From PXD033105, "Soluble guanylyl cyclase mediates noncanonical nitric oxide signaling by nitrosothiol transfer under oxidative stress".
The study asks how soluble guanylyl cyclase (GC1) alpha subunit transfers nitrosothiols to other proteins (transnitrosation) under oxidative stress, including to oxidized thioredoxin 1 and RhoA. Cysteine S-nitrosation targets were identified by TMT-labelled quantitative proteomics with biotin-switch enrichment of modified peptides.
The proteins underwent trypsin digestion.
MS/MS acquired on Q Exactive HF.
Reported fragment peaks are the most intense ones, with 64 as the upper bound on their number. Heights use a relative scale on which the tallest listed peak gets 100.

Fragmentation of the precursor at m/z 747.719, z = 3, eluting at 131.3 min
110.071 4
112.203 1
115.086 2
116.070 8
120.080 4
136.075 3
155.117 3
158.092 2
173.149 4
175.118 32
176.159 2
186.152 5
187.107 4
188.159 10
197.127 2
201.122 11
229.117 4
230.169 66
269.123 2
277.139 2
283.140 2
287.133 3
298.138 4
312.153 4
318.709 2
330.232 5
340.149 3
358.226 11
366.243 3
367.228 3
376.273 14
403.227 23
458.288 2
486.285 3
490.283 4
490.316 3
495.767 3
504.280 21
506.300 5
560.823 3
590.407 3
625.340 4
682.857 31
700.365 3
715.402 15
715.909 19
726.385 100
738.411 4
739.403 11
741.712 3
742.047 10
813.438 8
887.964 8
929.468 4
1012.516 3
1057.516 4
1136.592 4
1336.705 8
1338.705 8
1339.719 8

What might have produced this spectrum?
[TMT6plex]-HRLQNEIEDLM[Oxidation]VDVER
Reliability: 99%
Alternative assignments: -

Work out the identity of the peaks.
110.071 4 immonium H
112.203 1 ?
115.086 2 ?
116.070 8 ?
120.080 4 ?
136.075 3 ?
155.117 3 ?
158.092 2 y1-NH3
173.149 4 ?
175.118 32 y1
176.159 2 ?
186.152 5 ?
187.107 4 ?
188.159 10 ?
197.127 2 ?
201.122 11 ?
229.117 4 ?
230.169 66 intact tag
269.123 2 ?
277.139 2 ?
283.140 2 ?
287.133 3 y2-NH3
298.138 4 ?
312.153 4 ?
318.709 2 b3++
330.232 5 ?
340.149 3 ?
358.226 11 ?
366.243 3 ?
367.228 3 b1
376.273 14 ?
403.227 23 y3
458.288 2 ?
486.285 3 ?
490.283 4 ?
490.316 3 ?
495.767 3 b6-NH3++
504.280 21 b6++
506.300 5 b2-NH3
560.823 3 b7++
590.407 3 ?
625.340 4 b8++
682.857 31 b9++
700.365 3 ?
715.402 15 ?
715.909 19 ?
726.385 100 p-CH4SO+++
738.411 4 ?
739.403 11 b10++
741.712 3 p-H2O+++
742.047 10 p-NH3+++
813.438 8 y7-CH4SO
887.964 8 ?
929.468 4 ?
1012.516 3 ?
1057.516 4 y9-CH4SO
1136.592 4 ?
1336.705 8 ?
1338.705 8 ?
1339.719 8 ?

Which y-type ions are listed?
y1 and y3.

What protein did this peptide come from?
Myosin-6 (Myh6, Q02566, Mus musculus), residues 1421 to 1436; number of other genes with the same peptide: 5.

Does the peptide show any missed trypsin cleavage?
It contains 1, located after R2.